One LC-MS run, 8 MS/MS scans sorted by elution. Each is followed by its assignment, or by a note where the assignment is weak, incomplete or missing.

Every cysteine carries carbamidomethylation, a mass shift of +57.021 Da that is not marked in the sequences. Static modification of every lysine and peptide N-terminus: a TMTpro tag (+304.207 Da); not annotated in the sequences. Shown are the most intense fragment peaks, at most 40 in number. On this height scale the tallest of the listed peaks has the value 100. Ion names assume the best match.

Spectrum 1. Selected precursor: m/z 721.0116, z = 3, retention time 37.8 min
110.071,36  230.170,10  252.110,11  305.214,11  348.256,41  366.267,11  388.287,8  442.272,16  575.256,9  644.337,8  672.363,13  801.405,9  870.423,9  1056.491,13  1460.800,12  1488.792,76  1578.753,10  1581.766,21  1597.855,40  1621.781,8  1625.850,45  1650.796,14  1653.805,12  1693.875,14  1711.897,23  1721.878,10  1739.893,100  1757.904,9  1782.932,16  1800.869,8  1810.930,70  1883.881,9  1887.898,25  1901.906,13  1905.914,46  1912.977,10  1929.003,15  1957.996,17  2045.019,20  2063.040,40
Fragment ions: [(110.071, "imm. H"), (252.110, "internal HN"), (305.214, "whole tag"), (442.272, "b1"), (575.256, "y5"), (672.363, "b3"), (801.405, "b4"), (870.423, "b5-H3PO4"), (1056.491, "b7-H3PO4"), (1488.792, "b8-H3PO4"), (1621.781, "y12-H3PO4"), (1625.850, "b9-H3PO4"), (1739.893, "b10-H3PO4"), (1810.930, "b11-H3PO4"), (1957.996, "b12-H3PO4")]
Assignment: HTEES[Phospho]GEKHNAFS (prob. 99%)
Precursor mass error: -0.2 ppm | Explained intensity: 50% | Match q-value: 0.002

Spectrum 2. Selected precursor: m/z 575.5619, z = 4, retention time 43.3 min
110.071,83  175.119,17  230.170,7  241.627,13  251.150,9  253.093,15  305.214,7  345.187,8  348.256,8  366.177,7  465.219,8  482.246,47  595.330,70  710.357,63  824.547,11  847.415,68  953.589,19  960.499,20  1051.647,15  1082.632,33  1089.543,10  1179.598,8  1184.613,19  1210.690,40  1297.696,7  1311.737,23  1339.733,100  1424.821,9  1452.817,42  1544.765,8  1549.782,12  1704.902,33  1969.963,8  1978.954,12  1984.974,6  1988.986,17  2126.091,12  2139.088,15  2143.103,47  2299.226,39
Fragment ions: [(110.071, "imm. H"), (175.119, "y1"), (241.627, "y4(2+)"), (251.150, "internal LH"), (253.093, "internal HD"), (305.214, "whole tag"), (345.187, "y3"), (366.177, "internal LHD"), (465.219, "y4-NH3"), (482.246, "y4"), (595.330, "y5"), (710.357, "y6"), (824.547, "b2"), (847.415, "y7"), (953.589, "b3"), (960.499, "y8"), (1082.632, "b4"), (1089.543, "y9"), (1210.690, "b5"), (1311.737, "a6"), (1339.733, "b6"), (1424.821, "a7"), (1452.817, "b7"), (1704.902, "b9"), (2299.226, "precursor")]
Assignment: SKEEQELHDIHS[Dehydrated]TR (prob. 50%); or SKEEQELHDIHST[Dehydrated]R (prob. 35%)

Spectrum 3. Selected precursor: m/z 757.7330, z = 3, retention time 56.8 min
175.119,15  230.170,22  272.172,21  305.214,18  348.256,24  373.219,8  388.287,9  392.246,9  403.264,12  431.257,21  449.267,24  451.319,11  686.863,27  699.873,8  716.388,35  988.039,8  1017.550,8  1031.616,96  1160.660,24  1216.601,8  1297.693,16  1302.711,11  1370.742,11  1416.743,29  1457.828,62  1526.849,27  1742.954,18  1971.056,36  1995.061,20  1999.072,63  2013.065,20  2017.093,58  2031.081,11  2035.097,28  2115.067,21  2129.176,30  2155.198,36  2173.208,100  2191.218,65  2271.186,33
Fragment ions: [(175.119, "y1"), (305.214, "whole tag"), (373.219, "y3"), (403.264, "y4(2+)"), (431.257, "b2-H2O"), (449.267, "b2"), (716.388, "b5-H3PO4"), (1031.616, "y6"), (1160.660, "y7"), (1457.828, "y10"), (1526.849, "y11-H3PO4"), (2271.186, "precursor")]
Assignment: GSPTS[Phospho]PTVEPEKPTR (prob. 90%)
Precursor mass error: -1.5 ppm | Explained intensity: 34%

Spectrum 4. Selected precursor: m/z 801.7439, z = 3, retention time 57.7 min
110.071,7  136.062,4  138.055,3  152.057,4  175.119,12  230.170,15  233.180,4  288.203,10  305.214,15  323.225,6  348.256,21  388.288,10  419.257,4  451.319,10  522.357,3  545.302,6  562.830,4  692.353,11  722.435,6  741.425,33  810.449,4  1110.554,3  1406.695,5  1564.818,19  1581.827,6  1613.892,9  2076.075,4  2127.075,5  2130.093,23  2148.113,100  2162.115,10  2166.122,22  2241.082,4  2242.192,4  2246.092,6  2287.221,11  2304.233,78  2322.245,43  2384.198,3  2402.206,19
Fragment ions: [(175.119, "y1"), (288.203, "y2"), (305.214, "whole tag"), (419.257, "b1"), (545.302, "y4"), (741.425, "y6"), (810.449, "y7-H3PO4"), (1110.554, "y10-H3PO4"), (1613.892, "y12-H3PO4")]
Assignment: NTGNKAGNES[Phospho]PVQELR via the M+1 peak (prob. 70%); or NT[Phospho]GN[Deamidated]KAGNESPVQELR (prob. 5%)

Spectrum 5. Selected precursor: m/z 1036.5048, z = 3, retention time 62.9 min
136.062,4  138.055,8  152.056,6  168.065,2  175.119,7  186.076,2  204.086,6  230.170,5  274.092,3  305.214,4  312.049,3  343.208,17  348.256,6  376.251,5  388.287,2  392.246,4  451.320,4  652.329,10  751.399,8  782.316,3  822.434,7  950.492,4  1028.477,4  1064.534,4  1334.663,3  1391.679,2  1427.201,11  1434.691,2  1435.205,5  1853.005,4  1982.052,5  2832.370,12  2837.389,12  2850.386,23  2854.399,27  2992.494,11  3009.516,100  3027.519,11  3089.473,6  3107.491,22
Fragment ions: [(175.119, "y1"), (305.214, "whole tag"), (343.208, "y3"), (392.246, "b1"), (652.329, "b3"), (751.399, "b4"), (782.316, "y8"), (822.434, "b5"), (950.492, "b6"), (1028.477, "y12-H3PO4"), (1064.534, "b7"), (1853.005, "b12"), (1982.052, "b13"), (3107.491, "precursor")]
Assignment: SMEVAQNGVAKEEGTGESAGGS[Phospho]PAR (prob. 75%); or SMEVAQNGVAKEEGTGES[Phospho]AGGSPAR (prob. 10%)

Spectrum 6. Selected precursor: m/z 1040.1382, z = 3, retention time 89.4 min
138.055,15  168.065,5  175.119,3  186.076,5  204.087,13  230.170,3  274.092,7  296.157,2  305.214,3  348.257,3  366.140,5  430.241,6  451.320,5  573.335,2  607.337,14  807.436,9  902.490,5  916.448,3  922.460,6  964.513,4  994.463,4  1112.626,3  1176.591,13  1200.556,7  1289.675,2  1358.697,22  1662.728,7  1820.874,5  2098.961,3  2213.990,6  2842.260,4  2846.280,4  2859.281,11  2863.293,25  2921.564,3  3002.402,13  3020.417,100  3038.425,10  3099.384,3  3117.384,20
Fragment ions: [(175.119, "y1"), (305.214, "whole tag"), (573.335, "y5"), (807.436, "y7"), (922.460, "y8"), (964.513, "b7"), (1176.591, "b9"), (1200.556, "y10"), (1289.675, "b10"), (1358.697, "b11-H3PO4"), (1662.728, "y14"), (1820.874, "b15-H3PO4"), (2098.961, "b17-H3PO4"), (2213.990, "b18-H3PO4")]
Assignment: SQGSGSRPDLS[Phospho]PSYDYDDFSPSITR (prob. 90%)
Precursor mass error: +1.2 ppm | Explained intensity: 24% | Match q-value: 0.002

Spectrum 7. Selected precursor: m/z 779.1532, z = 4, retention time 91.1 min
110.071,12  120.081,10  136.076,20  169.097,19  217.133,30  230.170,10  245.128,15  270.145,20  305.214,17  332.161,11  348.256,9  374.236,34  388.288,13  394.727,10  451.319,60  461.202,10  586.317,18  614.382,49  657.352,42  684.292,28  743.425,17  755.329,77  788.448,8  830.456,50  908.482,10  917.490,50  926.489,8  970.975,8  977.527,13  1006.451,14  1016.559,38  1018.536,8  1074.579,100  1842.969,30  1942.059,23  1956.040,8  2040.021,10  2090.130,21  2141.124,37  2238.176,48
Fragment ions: [(120.081, "imm. F"), (136.076, "imm. Y"), (169.097, "internal AP"), (217.133, "internal PF-CO"), (245.128, "internal PF"), (270.145, "internal PAT"), (305.214, "whole tag"), (332.161, "internal PFS"), (451.319, "y1"), (461.202, "internal PFSE"), (586.317, "b3-H3PO4"), (614.382, "y2"), (657.352, "b4-H3PO4"), (684.292, "b3"), (743.425, "y3"), (755.329, "b4"), (788.448, "internal PEKE"), (830.456, "y4"), (917.490, "internal PEKEE"), (926.489, "b7-H3PO4"), (970.975, "b12(2+)"), (977.527, "y5"), (1006.451, "b7-H2O"), (1016.559, "internal PEKEEV"), (1074.579, "y6"), (1842.969, "b12-H3PO4"), (2040.021, "b13"), (2090.130, "y12")]
Assignment: S[Phospho]PDAPATPEKEEVPFSEYK (prob. 99%)
Precursor mass error: +0.3 ppm | Explained intensity: 78% | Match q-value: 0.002

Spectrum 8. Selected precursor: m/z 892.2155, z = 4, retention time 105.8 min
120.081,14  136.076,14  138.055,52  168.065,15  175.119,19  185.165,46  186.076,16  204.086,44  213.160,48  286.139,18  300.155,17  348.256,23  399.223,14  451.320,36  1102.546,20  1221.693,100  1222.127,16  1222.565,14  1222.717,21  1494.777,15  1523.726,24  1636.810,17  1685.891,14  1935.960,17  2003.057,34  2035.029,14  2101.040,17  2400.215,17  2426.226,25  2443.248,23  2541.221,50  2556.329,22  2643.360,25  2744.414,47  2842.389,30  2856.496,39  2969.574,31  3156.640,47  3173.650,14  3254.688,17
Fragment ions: [(175.119, "y1"), (348.256, "a1"), (2643.360, "y28-H2O")]
Assignment: AT[Phospho]LHPTAGSAGPGANPASPRPPRRSPPPPAAAR via the M+1 peak (prob. 25%); or LAQAMET[Phospho]ALAHLESLAVDVEVANPPASK via the M+2 peak (prob. 15%); or LAQAMETALAHLES[Phospho]LAVDVEVAN[Deamidated]PPASK via the M+1 peak (prob. 5%)

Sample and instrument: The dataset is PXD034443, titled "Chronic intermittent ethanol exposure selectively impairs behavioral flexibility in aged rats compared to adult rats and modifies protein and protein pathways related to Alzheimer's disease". Origin (species): Rattus norvegicus. Sample details: material: hippocampus; time: aged (70 weeks old at start); extract: phosphopeptide enrichment; tmt mix: ethanol gavage and water gavage rats; fraction: 5. enzyme=trypsin. Spectra were acquired on Q Exactive HF.